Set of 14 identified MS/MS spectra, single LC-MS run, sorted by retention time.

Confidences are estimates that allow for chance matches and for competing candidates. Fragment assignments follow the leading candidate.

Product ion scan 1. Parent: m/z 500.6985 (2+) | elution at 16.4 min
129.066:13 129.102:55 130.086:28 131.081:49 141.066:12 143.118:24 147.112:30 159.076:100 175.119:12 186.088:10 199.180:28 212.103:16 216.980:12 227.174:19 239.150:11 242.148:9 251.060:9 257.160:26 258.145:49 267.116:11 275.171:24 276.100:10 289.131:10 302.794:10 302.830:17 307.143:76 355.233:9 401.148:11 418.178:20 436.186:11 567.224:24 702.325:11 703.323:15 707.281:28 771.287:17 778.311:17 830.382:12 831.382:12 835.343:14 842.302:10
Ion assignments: GA internal at 129.066, y1-18 at 129.102, y1-17 at 130.086, a2 at 131.081, b2-18 at 141.066, y1 at 147.112, b2 at 159.076, GAG internal at 186.088, b3-18 at 212.103, AGM[+15.9949] internal at 276.100, y2-18 at 289.131, y2 at 307.143, y3-18 at 418.178, y3 at 436.186, y4 at 567.224, y6-64 at 707.281, y6 at 771.287, y8-64 at 835.343
ID: TGAGM[+15.9949]MEC[+57.0215]K [0.98]

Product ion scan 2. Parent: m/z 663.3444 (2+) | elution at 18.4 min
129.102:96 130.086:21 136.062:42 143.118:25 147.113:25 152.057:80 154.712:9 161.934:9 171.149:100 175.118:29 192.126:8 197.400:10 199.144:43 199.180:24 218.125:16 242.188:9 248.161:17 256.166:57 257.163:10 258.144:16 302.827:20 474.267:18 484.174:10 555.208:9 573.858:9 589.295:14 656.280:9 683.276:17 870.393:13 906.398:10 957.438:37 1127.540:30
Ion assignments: y1-18 at 129.102, y1-17 at 130.086, y1 at 147.113, a2 at 171.149, b2 at 199.144, b3 at 256.166, y2-17 at 258.144, y4 at 474.267, y5 at 589.295, y8 at 870.393, y9 at 957.438, y11 at 1127.540
ID: VVGISGSHDAQQK [0.99]

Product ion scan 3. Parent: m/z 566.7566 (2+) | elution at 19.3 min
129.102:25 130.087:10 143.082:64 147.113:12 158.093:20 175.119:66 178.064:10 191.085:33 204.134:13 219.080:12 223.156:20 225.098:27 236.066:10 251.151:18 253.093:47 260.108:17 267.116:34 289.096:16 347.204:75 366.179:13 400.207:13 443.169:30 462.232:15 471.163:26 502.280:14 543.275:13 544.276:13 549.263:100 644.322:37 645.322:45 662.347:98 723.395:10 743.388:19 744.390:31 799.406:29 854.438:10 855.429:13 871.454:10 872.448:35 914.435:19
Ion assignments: y1-17 at 158.093, y1 at 175.119, a2 at 191.085, b2 at 219.080, HL-28 internal at 223.156, DH-28 internal at 225.098, HL internal at 251.151, DH internal at 253.093, y3 at 347.204, DHL internal at 366.179, y7^2 at 400.207, a4 at 443.169, y4 at 462.232, b4 at 471.163, y5 at 549.263, y6-17 at 645.322, y6 at 662.347, y7 at 799.406, y8 at 914.435
ID: SMDHLSDTAR [0.99]

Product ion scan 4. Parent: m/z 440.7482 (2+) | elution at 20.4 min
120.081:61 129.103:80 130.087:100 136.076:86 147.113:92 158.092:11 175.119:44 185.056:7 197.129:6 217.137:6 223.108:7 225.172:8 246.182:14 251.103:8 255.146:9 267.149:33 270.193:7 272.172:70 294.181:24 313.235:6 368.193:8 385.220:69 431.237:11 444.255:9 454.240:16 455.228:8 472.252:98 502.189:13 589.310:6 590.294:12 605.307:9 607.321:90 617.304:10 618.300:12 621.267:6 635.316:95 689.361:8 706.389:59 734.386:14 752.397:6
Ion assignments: y1-18 at 129.103, y1-17 at 130.087, imm Y at 136.076, y1 at 147.113, SY-28 internal at 223.108, y2 at 246.182, SY internal at 251.103, b2 at 270.193, b3-17 at 368.193, b3 at 385.220, a4 at 444.255, b4-18 at 454.240, b4-17 at 455.228, b4 at 472.252, a5 at 607.321, b5-18 at 617.304, b5 at 635.316, a6 at 706.389, b6 at 734.386
ID: RLDSYVK [0.99]

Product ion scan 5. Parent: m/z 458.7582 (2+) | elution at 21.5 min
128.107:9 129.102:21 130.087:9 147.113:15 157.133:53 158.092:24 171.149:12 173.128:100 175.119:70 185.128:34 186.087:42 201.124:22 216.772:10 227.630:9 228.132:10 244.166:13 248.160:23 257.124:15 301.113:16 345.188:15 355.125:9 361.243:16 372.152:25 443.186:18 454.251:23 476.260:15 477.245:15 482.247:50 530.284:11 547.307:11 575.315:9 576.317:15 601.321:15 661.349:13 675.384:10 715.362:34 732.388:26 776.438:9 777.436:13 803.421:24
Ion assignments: y1-18 at 129.102, y1-17 at 130.087, y1 at 147.113, a2 at 157.133, b2 at 185.128, y2 at 248.160, AAN internal at 257.124, NAD internal at 301.113, y3 at 361.243, ANAD internal at 372.152, y5-17 at 530.284, y5 at 547.307, y6 at 661.349, y7-17 at 715.362, y7 at 732.388, y8 at 803.421
ID: IAANADITK [0.99]

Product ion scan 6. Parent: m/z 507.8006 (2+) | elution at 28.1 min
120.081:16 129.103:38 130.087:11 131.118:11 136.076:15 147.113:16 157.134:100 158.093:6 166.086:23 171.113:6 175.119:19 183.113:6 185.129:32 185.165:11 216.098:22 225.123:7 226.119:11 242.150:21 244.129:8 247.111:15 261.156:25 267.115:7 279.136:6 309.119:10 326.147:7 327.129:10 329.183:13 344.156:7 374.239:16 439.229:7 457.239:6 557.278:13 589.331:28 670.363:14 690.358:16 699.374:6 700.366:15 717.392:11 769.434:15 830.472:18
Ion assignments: y1-18 at 129.103, y1-17 at 130.087, y1 at 147.113, a2 at 157.134, b2 at 185.129, QS internal at 216.098, LQ internal at 242.150, y2-17 at 244.129, y2 at 261.156, QSQ-18 internal at 326.147, LQS internal at 329.183, QSQ internal at 344.156, y3 at 374.239, LQSQ internal at 457.239, y5 at 589.331, y6-18 at 699.374, y6-17 at 700.366, y6 at 717.392, y7 at 830.472
ID: AILQSQLNK [0.99]

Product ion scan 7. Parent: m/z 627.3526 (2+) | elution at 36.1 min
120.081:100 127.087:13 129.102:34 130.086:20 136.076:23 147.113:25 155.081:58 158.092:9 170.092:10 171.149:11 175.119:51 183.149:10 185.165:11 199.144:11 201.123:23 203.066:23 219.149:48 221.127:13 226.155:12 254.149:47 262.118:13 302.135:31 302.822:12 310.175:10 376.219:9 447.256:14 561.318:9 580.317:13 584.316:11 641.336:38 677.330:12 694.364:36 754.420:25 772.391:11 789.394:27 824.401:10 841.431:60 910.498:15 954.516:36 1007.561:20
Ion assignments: imm F at 120.081, y1-18 at 129.102, y1-17 at 130.086, y1 at 147.113, y2-17 at 201.123, a2 at 219.149, VPG internal at 254.149, y4 at 376.219, y5 at 447.256, PGVLGH internal at 561.318, y6 at 584.316, y7 at 641.336, y8 at 754.420, y11 at 1007.561
ID: FVPGVLGHAASAK [0.99]

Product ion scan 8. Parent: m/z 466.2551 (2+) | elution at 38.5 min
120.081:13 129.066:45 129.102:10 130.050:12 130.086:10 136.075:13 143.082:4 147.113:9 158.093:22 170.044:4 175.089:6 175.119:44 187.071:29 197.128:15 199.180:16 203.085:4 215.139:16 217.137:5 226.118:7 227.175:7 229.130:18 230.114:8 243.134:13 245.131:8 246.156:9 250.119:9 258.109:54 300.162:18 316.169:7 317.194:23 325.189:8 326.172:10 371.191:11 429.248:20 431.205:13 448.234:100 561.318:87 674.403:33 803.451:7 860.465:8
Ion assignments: b2 at 129.066, AA internal at 143.082, y1-17 at 158.093, MA-28 internal at 175.089, y1 at 175.119, GE internal at 187.071, LI-28 internal at 199.180, MA internal at 203.085, EL-28 internal at 215.139, IM-28 internal at 217.137, LI internal at 227.175, y2-17 at 229.130, a3 at 230.114, EL internal at 243.134, IM internal at 245.131, y2 at 246.156, b3 at 258.109, IMA internal at 316.169, y3 at 317.194, b4 at 371.191, y4-17 at 431.205, y4 at 448.234, y5 at 561.318, y6 at 674.403, y7 at 803.451, y8 at 860.465
ID: AGELIMAAR [0.99]

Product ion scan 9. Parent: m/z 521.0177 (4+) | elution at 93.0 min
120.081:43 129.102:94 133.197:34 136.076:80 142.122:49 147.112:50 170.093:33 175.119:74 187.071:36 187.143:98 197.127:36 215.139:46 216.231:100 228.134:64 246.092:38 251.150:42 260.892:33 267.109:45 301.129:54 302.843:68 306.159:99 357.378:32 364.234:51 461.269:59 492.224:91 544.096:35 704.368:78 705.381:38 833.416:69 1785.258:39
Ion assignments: imm Y at 136.076, y1 at 175.119, y2 at 306.159, b3 at 364.234, y4 at 492.224, y7 at 833.416
ID: LLHYGPSLTEHELVGEMR [0.90]

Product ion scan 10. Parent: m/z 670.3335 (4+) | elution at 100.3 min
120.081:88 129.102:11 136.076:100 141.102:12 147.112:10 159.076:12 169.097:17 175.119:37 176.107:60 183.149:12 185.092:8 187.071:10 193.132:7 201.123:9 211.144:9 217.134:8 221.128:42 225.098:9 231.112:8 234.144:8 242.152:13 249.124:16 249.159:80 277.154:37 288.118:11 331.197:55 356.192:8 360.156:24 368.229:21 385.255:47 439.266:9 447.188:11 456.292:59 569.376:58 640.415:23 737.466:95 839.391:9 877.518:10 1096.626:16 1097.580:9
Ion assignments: imm F at 120.081, imm Y at 136.076, PA-28 internal at 141.102, PA internal at 169.097, y1 at 175.119, PI-28 internal at 183.149, SP internal at 185.092, y3^2 at 193.132, PI internal at 211.144, HS internal at 225.098, IQ internal at 242.152, a2 at 249.159, b2 at 277.154, IQN internal at 356.192, PFD internal at 360.156, y3-17 at 368.229, y3 at 385.255, y4-17 at 439.266, SPFD internal at 447.188, y4 at 456.292, y5 at 569.376, y6 at 640.415, y7 at 737.466
ID: IYIQNVDHC[+57.0215]NTHSPFDPAIAPIR [0.90]

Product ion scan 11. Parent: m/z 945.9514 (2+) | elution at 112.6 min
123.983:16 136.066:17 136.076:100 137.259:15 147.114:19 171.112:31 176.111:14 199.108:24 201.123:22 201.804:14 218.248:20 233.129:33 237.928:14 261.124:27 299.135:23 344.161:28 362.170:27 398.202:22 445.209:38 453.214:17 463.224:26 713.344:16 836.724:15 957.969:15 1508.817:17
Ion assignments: imm Y at 136.076, a2 at 171.112, b2 at 199.108, TV internal at 201.123, PY-28 internal at 233.129, PY internal at 261.124, b3-18 at 344.161, b3 at 362.170, b4-18 at 445.209, b4 at 463.224, y6 at 713.344
ID: TPYTVTSVEEAHSLDLE [0.90]

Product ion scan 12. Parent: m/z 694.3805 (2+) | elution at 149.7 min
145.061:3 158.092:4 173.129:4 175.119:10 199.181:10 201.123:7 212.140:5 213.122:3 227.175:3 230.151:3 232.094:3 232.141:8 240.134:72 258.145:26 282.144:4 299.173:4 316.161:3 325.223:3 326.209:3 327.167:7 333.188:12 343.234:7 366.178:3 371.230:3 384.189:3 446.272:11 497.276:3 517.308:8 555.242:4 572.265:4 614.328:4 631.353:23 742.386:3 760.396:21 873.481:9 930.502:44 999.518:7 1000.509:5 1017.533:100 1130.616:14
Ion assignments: b2 at 145.061, y1-17 at 158.092, SL-28 internal at 173.129, y1 at 175.119, LI-28 internal at 199.181, SL internal at 201.123, LI internal at 227.175, a3 at 230.151, y2 at 232.141, b3-18 at 240.134, b3 at 258.145, NAL internal at 299.173, y3-17 at 316.161, y3 at 333.188, a4 at 343.234, b4 at 371.230, y4 at 446.272, b6-18 at 497.276, y5 at 517.308, y6-17 at 614.328, y6 at 631.353, y7-18 at 742.386, y7 at 760.396, y8 at 873.481, y9 at 930.502, y10-18 at 999.518, y10-17 at 1000.509, y10 at 1017.533, y11 at 1130.616
ID: GSLISGLENALTGR [0.99]

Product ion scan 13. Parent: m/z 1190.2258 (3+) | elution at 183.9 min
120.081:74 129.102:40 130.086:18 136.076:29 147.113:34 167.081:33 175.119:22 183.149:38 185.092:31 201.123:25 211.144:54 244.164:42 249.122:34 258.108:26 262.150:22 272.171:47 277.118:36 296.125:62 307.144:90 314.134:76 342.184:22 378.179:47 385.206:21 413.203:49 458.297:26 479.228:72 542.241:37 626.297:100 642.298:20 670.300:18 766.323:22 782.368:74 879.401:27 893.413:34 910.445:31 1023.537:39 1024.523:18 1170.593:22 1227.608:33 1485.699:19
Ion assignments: imm F at 120.081, y1-18 at 129.102, y1-17 at 130.086, imm Y at 136.076, y1 at 147.113, PS-18 internal at 167.081, PL-28 internal at 183.149, PS internal at 185.092, PL internal at 211.144, a2 at 249.122, EQ internal at 258.108, b2 at 277.118, PSE-18 internal at 296.125, y2 at 307.144, PSE internal at 314.134, PLM internal at 342.184, y3 at 378.179, PSEV internal at 413.203, y4 at 479.228, PSEVE internal at 542.241, y5 at 626.297, PSEVEQ internal at 670.300, PLMTC[+57.0215]Y internal at 766.323, y8-17 at 893.413, y8 at 910.445, y9 at 1023.537, y10 at 1170.593, y11 at 1227.608
ID: FEPLMTC[+57.0215]YLTDSTLPSEVEQGFLQGVFTAC[+57.0215]K [0.90]

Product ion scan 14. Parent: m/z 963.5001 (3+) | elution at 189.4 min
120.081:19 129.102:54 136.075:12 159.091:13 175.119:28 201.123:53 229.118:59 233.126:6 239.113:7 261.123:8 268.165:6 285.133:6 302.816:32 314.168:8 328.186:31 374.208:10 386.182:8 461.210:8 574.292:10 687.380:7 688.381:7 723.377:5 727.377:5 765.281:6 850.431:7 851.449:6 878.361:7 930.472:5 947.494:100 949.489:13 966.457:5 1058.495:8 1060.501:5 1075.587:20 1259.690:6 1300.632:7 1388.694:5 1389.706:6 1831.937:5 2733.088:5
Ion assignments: imm F at 120.081, imm Y at 136.075, y1 at 175.119, a2 at 201.123, b2 at 229.118, PY-28 internal at 233.126, TH internal at 239.113, PY internal at 261.123, HF internal at 285.133, VVD internal at 314.168, b3 at 328.186, PYI internal at 374.208, y3-18 at 386.182, y4 at 461.210, y5 at 574.292, y6 at 687.380, y7 at 850.431, y8-17 at 930.472, y8 at 947.494, b9 at 1058.495, y9 at 1075.587, b11 at 1300.632
ID: DLVVDMTHFIESLEAIKPYILGNDR [0.99]

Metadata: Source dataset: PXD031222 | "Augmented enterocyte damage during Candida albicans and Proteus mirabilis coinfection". Organisms in this study: Candida albicans and Proteus mirabilis HI4320. The sample: strain: HI4320; medium: KBM cell culture medium; treatment: none (unconditioned medium); time: 5 h. Digestion: trypsin. Measured on Q Exactive HF.